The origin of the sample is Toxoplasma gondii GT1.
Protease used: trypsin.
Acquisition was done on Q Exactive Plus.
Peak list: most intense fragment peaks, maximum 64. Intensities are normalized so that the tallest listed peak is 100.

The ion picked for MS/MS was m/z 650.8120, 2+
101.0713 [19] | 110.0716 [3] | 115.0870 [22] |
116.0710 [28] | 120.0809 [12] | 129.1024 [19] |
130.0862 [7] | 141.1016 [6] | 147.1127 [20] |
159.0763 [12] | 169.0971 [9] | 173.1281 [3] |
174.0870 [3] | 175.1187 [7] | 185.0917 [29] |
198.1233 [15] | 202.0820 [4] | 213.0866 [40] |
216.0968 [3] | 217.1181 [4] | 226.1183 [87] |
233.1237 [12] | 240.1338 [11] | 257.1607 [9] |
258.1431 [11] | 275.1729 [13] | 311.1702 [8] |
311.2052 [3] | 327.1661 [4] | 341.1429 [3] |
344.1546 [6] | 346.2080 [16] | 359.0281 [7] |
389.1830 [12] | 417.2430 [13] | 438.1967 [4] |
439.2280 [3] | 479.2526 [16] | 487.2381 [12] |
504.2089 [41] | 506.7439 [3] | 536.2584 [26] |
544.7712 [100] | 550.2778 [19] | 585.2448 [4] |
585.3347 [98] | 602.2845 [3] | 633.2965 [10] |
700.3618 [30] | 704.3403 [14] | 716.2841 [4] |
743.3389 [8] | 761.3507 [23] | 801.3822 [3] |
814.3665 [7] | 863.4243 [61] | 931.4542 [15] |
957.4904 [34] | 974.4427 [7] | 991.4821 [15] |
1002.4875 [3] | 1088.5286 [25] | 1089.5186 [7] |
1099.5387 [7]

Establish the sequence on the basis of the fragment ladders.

For the precursor at m/z 650.8120 in charge state 2+, the neutral mass is 1299.609 Da.

For the y series, read from the C-terminus and start from water plus a proton (19.018):
y1 147.1127: +128.0949 = K
y2 275.1729: +128.0602 = Q
y3 346.2080: +71.0351 = A
y4 417.2430: +71.0350 = A
y6 585.3347: +168.0917 = a mass that would fit A + P
y7 700.3618: +115.0271 = D
y8 863.4243: +163.0625 = Y
y9 991.4821: +128.0578 = Q
y10 1088.5286: +97.0465 = P
Gap from the last y ion to MH+: 212.09 = a mass that would fit D + P

b series, N-terminal end first, starting from the mass of a proton (1.007):
b2 213.0866: +212.0793 = a mass that would fit D + P
b4 438.1967: +225.1101 = a mass that would fit P + Q
b6 716.2841: +278.0874 = a mass that would fit D + Y, or M + M(+15.99)

Together the steps give {212.0793}PQYD{168.0917}AAQK, with each open stretch written as its mass.

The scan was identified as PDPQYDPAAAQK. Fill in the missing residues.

PD accounts for the 212.0793 gap (calc. 212.080).
PA accounts for the 168.0917 gap (calc. 168.090).
Its calculated mass is 1299.610 Da, and the precursor gives 1299.609.

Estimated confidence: 0.99
Annotation:
- 101.0713: immonium Q
- 129.1024: y1-H2O
- 130.0862: y1-NH3
- 141.1016: int(PA-CO)
- 147.1127: y1
- 169.0971: int(PA)
- 185.0917: a2
- 198.1233: int(PQ-CO)
- 213.0866: b2
- 226.1183: int(PQ)
- 240.1338: int(PAA)
- 257.1607: y2-H2O
- 258.1431: y2-NH3
- 275.1729: y2
- 311.1702: int(PAAA)
- 341.1429: int(DPQ)
- 346.2080: y3
- 389.1830: int(PQY)
- 417.2430: y4
- 438.1967: b4
- 439.2280: int(PAAAQ)
- 487.2381: y9-H2O++
- 504.2089: int(DPQY)
- 536.2584: y10-NH3++
- 544.7712: y10++
- 585.3347: y6
- 602.2845: y11++
- 700.3618: y7
- 716.2841: b6
- 863.4243: y8
- 991.4821: y9
- 1088.5286: y10